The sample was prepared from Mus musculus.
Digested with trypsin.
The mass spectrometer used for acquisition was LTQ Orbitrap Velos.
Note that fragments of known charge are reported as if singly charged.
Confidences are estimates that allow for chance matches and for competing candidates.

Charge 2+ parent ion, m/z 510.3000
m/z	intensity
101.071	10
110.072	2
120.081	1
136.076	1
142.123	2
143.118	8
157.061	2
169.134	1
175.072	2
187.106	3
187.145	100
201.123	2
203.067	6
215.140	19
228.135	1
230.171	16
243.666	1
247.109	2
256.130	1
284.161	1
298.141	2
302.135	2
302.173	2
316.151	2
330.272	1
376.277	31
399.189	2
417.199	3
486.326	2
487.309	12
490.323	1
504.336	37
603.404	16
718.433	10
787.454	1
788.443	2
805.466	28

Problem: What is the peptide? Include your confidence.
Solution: TLSDVQK[+229.1629]
Match confidence: high, 99%

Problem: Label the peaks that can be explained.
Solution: {"101.07": "imm Q", "175.07": "int(SD-CO)", "187.15": "a2", "201.12": "int(LS)", "203.07": "int(SD)", "215.14": "b2", "228.14": "int(VQ)", "230.17": "whole tag", "284.16": "b3-H2O", "298.14": "int(LSD-H2O)", "302.14": "int(SDV)", "302.17": "b3", "316.15": "int(LSD)", "376.28": "y1", "399.19": "b4-H2O", "417.20": "b4", "486.33": "y2-H2O", "487.31": "y2-NH3", "504.34": "y2", "603.40": "y3", "718.43": "y4", "787.45": "y5-H2O", "788.44": "y5-NH3", "805.47": "y5"}

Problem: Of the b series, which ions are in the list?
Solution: b2, b3 and b4.